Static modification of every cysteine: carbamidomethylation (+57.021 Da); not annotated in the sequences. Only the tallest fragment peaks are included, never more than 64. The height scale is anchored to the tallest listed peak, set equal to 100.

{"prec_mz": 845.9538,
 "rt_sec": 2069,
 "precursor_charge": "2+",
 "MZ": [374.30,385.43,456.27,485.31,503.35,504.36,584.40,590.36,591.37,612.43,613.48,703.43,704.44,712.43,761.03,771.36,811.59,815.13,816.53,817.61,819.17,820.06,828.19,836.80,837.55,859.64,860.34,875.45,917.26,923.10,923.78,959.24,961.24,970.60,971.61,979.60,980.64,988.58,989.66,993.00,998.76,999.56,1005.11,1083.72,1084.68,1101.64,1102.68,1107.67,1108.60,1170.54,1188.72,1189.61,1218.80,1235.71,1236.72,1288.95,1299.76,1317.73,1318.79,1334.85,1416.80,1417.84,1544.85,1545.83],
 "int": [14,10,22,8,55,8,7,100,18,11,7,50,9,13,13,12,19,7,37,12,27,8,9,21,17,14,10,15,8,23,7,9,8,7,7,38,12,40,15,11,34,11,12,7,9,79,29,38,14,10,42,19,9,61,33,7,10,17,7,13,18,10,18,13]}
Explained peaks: {"374.30": "y3", "503.35": "y4", "590.36": "y5", "703.43": "y6", "816.53": "y7", "979.60": "y8", "1107.67": "y9", "1235.71": "y10", "1334.85": "y11", "761.03": "y13 2+", "456.27": "b5", "584.40": "b6", "712.43": "b7", "875.45": "b8", "988.58": "b9", "1101.64": "b10", "1188.72": "b11", "1317.73": "b12", "1416.80": "b13", "1544.85": "b14", "485.31": "y4-H2O", "970.60": "b9-H2O", "971.61": "b9-NH3", "1083.72": "b10-H2O", "1084.68": "b10-NH3", "1299.76": "b12-H2O", "836.80": "prec-H2O 2+", "504.36": "y4 iso1", "591.37": "y5 iso1", "704.44": "y6 iso1", "980.64": "y8 iso1", "989.66": "b9 iso1", "1102.68": "b10 iso1", "1108.60": "y9 iso1", "1189.61": "b11 iso1", "1236.72": "y10 iso1", "1318.79": "b12 iso1", "1417.84": "b13 iso1", "1545.83": "b14 iso1"}
Putative IDs:
1) GIDAVQQYLLSEVQK 99%
Formula: C75H123N19O25
Mass error: -0.4 ppm
Backbone bonds with an ion: 12 of 14
Protein match: DNA-directed RNA polymerase subunit beta' (rpoC, A0ABT5US91)
Protein positions: 1015-1029
Measured neutral mass: 1689.893 Da

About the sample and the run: The sample was prepared from Eubacterium limosum. Sample details: strain: ATCC 8486; material: cells; medium: defined medium with 50 mM proline betaine; treatment: growth substrate proline betaine. The sample was digested using trypsin. Analysis was carried out on Orbitrap Fusion. Expect fragment mass errors of up to 0.5 m/z.